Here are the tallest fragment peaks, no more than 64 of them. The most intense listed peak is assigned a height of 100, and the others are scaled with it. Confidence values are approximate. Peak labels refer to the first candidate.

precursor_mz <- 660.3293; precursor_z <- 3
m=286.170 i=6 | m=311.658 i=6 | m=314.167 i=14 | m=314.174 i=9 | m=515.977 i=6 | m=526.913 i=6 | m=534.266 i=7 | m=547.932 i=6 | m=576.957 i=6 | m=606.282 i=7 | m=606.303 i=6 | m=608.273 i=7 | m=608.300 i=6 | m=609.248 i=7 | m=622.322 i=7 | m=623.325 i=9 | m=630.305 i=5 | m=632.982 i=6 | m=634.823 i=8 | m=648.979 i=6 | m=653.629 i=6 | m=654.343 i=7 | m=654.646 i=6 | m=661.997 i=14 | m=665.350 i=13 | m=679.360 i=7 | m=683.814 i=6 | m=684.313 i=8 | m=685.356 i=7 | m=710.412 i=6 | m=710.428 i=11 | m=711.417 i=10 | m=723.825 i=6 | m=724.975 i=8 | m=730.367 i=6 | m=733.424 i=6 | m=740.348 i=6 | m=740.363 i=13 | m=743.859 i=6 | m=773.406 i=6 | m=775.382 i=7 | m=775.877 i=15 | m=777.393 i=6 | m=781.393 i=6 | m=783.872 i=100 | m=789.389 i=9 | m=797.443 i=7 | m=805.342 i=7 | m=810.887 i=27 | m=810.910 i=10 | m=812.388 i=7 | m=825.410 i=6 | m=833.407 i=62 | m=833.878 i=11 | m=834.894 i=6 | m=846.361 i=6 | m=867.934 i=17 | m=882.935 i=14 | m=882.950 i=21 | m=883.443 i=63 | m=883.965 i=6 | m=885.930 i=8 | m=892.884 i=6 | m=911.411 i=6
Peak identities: 783.872 is y14^2, 833.407 is y15^2, 882.935 is y16^2, 740.363 is y13^2, 314.174 is b3, 684.313 is y12^2+i, 622.322 is y5, 683.814 is y12^2, 654.646 is precursor-NH3^3, 311.658 is y5^2
Putative peptide: DVVVSISDDRGDVPTYNK
Confidence: fairly confident, 90%
PTMs: none
Formula: C84H135N23O32
Calculated monoisotopic mass: 1977.9643 Da
Error: +0.9 ppm
Matched intensity: 32%
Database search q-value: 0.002
Precursor neutral mass: 1977.966 Da
Termini: one end was not made by the enzyme
Order not fixed by the main ion series: D1-V2, S7-V13, P14-K18

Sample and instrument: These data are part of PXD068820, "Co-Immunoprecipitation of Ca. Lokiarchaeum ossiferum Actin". The analysed material came from Candidatus Lokiarchaeum ossiferum. Experimental condition: material: formaldehyde-crosslinked cell lysate; treatment: IgG beads (control); extract: immunoprecipitation, on-bead digest. Proteins were cut into peptides with trypsin. Measurements were performed with timsTOF HT as the instrument.